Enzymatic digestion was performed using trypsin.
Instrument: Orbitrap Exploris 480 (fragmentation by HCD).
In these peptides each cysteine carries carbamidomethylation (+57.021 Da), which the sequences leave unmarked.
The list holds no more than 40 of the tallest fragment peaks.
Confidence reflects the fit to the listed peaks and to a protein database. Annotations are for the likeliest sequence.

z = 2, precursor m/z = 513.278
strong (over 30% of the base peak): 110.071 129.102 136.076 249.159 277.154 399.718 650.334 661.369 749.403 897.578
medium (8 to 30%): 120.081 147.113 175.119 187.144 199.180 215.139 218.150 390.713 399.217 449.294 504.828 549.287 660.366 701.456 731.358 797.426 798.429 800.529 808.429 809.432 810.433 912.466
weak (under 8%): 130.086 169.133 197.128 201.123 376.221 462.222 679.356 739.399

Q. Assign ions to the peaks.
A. 147.113 y1 | 218.150 y2 | 549.287 y5 | 650.334 y6 | 749.403 y7 | 912.466 y8 | 277.154 b2 | 376.221 b3 | 129.102 y1-H2O | 130.086 y1-NH3 | 201.123 y2-NH3 | 249.159 a2 | 136.076 imm. Y

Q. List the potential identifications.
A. LYVTTTEAK (confidence 99%)

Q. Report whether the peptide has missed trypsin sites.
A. The peptide contains none.

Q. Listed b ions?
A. b2 and b3.